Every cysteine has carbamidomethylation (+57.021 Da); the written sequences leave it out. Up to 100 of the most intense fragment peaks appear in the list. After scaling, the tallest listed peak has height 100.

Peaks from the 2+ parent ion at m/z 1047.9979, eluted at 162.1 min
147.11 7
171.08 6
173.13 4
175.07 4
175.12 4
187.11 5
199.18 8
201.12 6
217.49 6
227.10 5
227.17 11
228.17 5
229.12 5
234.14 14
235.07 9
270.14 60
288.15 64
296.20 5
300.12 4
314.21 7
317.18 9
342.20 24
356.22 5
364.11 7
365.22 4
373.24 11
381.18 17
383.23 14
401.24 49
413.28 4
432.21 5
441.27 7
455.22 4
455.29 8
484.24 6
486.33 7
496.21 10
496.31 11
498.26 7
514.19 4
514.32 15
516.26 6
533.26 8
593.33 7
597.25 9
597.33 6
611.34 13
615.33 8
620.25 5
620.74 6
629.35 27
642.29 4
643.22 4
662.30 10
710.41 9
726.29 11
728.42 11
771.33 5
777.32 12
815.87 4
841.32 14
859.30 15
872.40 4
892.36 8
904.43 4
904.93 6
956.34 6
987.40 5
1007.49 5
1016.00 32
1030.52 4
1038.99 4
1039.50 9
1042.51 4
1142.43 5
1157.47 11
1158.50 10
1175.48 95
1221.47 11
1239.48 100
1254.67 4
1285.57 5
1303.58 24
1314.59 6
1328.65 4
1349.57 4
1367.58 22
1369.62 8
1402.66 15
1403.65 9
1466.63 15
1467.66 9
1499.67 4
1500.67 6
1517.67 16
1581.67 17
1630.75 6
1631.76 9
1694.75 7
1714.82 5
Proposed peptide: SSILLDVKPWDDETDM(ox)SK 99%
Modifications: oxidation on M16 | Molecular formula: C90H143N21O34S | Explained intensity: 79%
Interpreted peaks:
mz,ion
147.11,y1+
173.13,SI-CO internal
175.07,b2+
199.18,IL-CO internal
201.12,SI internal
227.17,IL internal
228.17,VK internal
229.12,LD internal
234.14,y2+
235.07,M(ox)S internal
270.14,b3-H2O+
288.15,b3+
296.20,SIL-H2O internal
314.21,SIL internal
317.18,y3-CH4SO+
342.20,LLD internal
364.11,TDM(ox) internal
373.24,a4+
381.18,y3+
383.23,b4-H2O+
401.24,b4+
432.21,y4-CH4SO+
441.27,LLDV internal
455.29,ILLD internal
486.33,a5+
496.21,y4+
496.31,b5-H2O+
514.19,PWDD internal
514.32,b5+
533.26,y5-CH4SO+
597.25,y5+
611.34,b6-H2O+
620.25,y10++
620.74,y10++ M+1
629.35,b6+
662.30,y6-CH4SO+
710.41,b7-H2O+
726.29,y6+
728.42,b7+
777.32,y7-CH4SO+
841.32,y7+
904.43,y15++
904.93,y15++ M+1
956.34,y8+
1016.00,precursor-CH4SO++
1038.99,precursor-H2O++
1142.43,y9+
1175.48,y10-CH4SO+
1221.47,y10-H2O+
1239.48,y10+
1254.67,b11+
1303.58,y11-CH4SO+
1349.57,y11-H2O+
1367.58,y11+
1466.63,y12+
1517.67,y13-CH4SO+
1581.67,y13+
1630.75,y14-CH4SO+
1631.76,y14-CH4SO+ M+1
1694.75,y14+
1714.82,b15+

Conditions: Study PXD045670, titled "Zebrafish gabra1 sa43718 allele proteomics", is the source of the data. organism=Danio rerio. The sample: material: whole brain homogenate. Protease used: trypsin. Analysis was carried out on Q Exactive.